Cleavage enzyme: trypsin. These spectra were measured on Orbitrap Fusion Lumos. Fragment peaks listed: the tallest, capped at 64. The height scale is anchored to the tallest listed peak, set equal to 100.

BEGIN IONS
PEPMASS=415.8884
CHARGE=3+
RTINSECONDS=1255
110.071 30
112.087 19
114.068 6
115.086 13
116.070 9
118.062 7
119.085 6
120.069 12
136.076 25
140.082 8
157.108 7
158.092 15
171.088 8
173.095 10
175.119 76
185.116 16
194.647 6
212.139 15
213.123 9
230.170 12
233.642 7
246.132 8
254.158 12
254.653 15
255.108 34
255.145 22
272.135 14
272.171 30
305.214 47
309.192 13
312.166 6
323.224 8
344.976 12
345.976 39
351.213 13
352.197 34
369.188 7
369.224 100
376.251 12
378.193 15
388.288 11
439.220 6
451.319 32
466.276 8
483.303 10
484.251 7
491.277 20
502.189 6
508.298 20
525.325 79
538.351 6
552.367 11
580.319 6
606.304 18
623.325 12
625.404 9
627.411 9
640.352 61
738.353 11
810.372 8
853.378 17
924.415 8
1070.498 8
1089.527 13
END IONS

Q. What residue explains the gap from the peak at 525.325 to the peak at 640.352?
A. Gap 115.027: aspartate (D), residue mass 115.027.

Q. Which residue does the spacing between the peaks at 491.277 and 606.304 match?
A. Subtraction gives 115.027, which matches the residue mass of aspartate (D) (115.027).

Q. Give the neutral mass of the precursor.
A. It is 1244.643 Da, since (m/z − 1.00728) × 3 gives that value.

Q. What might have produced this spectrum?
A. (+304.21)-ADDDRPPR
How sure: firm

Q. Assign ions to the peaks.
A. 112.087 is imm. R-NH3, 157.108 is y1-H2O, 158.092 is y1-NH3, 175.119 is y1, 185.116 is y3^2, 254.653 is y4-NH3^2, 255.145 is y2-NH3, 272.135 is internal DR, 272.171 is y2, 305.214 is intact tag, 312.166 is y5-NH3^2, 351.213 is y3-H2O, 352.197 is y3-NH3, 369.188 is y6-H2O^2, 369.224 is y3, 376.251 is b1, 378.193 is y6^2, 439.220 is b5^2, 491.277 is b2, 502.189 is internal DDDR, 508.298 is y4-NH3, 525.325 is y4, 606.304 is b3, 623.325 is y5-NH3, 640.352 is y5, 738.353 is y6-NH3, 853.378 is y7-NH3

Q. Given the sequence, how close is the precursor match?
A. Taking 415.8884 as the calculated m/z, the error equals 0.0 ppm.

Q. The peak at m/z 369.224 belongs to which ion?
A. The ion y3 gives the peak at m/z 369.224; it corresponds to the last 3 residues (PPR), charge 1+.